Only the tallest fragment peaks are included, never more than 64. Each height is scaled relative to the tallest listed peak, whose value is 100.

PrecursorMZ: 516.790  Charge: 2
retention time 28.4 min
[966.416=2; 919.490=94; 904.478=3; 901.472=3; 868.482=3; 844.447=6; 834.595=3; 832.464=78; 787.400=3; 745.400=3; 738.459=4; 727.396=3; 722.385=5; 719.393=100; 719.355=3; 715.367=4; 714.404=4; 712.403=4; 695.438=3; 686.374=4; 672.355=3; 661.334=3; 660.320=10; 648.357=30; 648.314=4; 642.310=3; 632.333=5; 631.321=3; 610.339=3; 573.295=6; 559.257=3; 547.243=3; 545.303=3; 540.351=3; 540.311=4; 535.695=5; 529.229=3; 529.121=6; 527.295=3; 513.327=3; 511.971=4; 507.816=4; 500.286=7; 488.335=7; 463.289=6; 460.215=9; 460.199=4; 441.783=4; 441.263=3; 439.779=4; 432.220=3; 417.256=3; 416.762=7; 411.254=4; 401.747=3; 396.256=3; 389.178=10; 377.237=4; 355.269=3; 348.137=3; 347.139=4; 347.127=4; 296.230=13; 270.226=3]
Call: LSGMALAGISL
Confidence: strong, 85%
Competing matches: ISIAC[Carbamidomethyl]DLIK (very weak, 10%)
Modifications: none; Molecular formula: C45H81N11O14S; Theoretical neutral mass: 1031.5685 Da; Matched intensity: 38%; Source protein: Solute carrier family 22 member 6 (SLC22A6, Q4U2R8); Residues whose order the peaks leave open: G3-M4, A7-S10
Peak identities (first sequence): 832.464 -> y9, 919.490 -> y10 +S, 389.178 -> b4, 460.215 -> b5 +A, 573.295 -> b6 +L, 901.472 -> b10, 432.220 -> a5, 545.303 -> a6, 347.139 -> internal-SGMA

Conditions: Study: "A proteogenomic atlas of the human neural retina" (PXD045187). The sample was taken from Homo sapiens. The sample: material: neural retina; clinical group: healthy (no visual impairment). The protease used was chymotrypsin. The mass spectrometer used for acquisition was timsTOF Pro 2.